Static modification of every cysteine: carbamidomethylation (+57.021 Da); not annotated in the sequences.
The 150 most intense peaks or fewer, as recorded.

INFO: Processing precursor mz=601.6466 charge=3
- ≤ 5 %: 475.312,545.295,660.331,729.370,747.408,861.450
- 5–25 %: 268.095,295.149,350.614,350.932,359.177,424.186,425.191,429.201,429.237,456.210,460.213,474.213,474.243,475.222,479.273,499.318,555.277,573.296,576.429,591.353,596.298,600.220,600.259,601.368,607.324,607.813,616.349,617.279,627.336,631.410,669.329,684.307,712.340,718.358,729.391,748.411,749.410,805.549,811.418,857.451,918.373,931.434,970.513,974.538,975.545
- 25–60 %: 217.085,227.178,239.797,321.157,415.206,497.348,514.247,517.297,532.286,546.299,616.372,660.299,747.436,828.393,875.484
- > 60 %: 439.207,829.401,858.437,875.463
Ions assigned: 359.177 internal VQM; 429.237 y8-H2O^2; 456.210 b5-H2O; 474.213 b5; 517.297 y5; 545.295 a6; 555.277 b6-H2O; 573.296 b6; 607.324 y11-NH3^2; 616.372 y6; 684.307 b7-NH3; 729.391 y7-H2O; 747.408 y7; 829.401 b8; 857.451 y8-H2O; 858.437 y8-NH3; 875.463 y8; 974.538 y9; 975.545 y9 iso1
First choice: LGSSEVQQVQMVVDGVK
Reliability: very likely, 90%
Alternative assignments: nothing close
Error: -3.6 ppm
Bonds covered: 7 of 16
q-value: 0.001
Order taken from the database: L1-E5, V13-K17

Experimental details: Enzymatic digestion was performed using trypsin. Acquisition instrument: timsTOF Pro.